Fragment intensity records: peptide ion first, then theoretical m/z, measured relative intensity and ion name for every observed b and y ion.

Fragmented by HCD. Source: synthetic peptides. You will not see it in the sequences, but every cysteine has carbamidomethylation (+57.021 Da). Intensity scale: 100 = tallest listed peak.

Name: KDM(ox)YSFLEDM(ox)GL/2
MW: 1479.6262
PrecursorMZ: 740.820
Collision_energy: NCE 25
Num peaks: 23
132.102 8 y1
189.123 39 y2
244.129 4 b2
336.159 56 y3
391.165 13 b3
451.186 72 y4
515.731 6 b8^2+
554.228 34 b4
573.245 40 b9^2+
580.228 46 y5
641.260 31 b5
646.762 50 b10^2+
675.273 32 b11^2+
693.312 41 y6
788.328 57 b6
840.381 21 y7
901.412 100 b7
927.413 12 y8
1030.455 76 b8
1090.476 4 y9
1145.482 49 b9
1292.517 13 b10
1349.539 7 b11

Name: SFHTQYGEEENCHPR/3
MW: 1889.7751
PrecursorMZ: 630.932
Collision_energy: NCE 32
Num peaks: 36
175.119 15 y1
205.119 6 y3^2+
235.108 1 b2
272.172 100 y2
285.134 10 y4^2+
342.156 11 y5^2+
372.167 30 b3
406.677 9 y6^2+
409.231 28 y3
411.182 1 b7^2+
471.198 8 y7^2+
473.214 12 b4
475.704 3 b8^2+
535.720 4 y8^2+
540.225 1 b9^2+
564.230 12 y9^2+
569.261 30 y4
601.273 18 b5
645.762 14 y10^2+
683.304 52 y5
709.791 3 y11^2+
760.315 22 y12^2+
764.336 14 b6
812.347 39 y6
821.358 12 b7
828.845 18 y13^2+
941.389 27 y7
950.400 18 b8
1070.432 7 y8
1079.443 12 b9
1127.453 20 y9
1208.485 6 b10
1290.517 17 y10
1322.528 4 b11
1418.575 1 y11
1482.559 4 b12

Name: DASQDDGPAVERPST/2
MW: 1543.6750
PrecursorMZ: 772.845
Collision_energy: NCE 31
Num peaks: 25
120.066 1 y1
187.071 37 b2
207.098 2 y2
274.103 50 b3
304.150 32 y3
402.162 30 b4
428.730 9 y8^2+
460.251 45 y4
517.189 100 b5
589.294 100 y5
621.273 2 b12^2+
632.216 78 b6
679.813 4 y13^2+
688.362 49 y6
689.237 31 b7
759.400 12 y7
856.452 70 y8
857.327 3 b9
913.474 86 y9
956.396 4 b10
1028.501 48 y10
1143.528 62 y11
1241.539 18 b12
1271.586 9 y12
1358.618 5 y13